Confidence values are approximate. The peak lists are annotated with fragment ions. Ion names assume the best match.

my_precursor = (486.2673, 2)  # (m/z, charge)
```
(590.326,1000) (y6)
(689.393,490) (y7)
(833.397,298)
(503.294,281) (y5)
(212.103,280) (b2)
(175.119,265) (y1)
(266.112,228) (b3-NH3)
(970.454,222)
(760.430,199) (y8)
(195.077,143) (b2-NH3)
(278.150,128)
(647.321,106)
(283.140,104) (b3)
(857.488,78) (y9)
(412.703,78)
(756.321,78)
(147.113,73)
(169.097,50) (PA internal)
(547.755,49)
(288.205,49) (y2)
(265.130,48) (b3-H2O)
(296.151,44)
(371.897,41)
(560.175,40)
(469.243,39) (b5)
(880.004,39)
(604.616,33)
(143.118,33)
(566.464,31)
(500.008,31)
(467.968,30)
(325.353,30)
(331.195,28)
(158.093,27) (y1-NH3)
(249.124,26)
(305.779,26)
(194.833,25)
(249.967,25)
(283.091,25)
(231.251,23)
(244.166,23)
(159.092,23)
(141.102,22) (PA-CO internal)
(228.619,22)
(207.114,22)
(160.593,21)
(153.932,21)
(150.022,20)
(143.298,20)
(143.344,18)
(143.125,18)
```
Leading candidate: NPAVSGSAIR - confident
Chemical formula: C40H70N14O14
Mass error: +0.5 ppm
Intensity explained: 65%
Bond coverage: 7 of 9
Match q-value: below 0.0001
Protein match: Paternally-expressed gene 3 protein (Peg3, Q3URU2)
Taxon: Mus musculus

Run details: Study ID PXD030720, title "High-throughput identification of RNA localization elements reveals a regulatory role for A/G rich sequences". Sampled organism(s): Mus musculus. Conditions of this sample: material: RNA pull-down eluate from differentiated neuronal cell lysate; extract: desthiobiotinylated RNA affinity purification. The digest was prepared with trypsin. Data acquired on Q Exactive HF. Processing: isotope clusters collapsed and converted to charge 1; other peaks left as measured.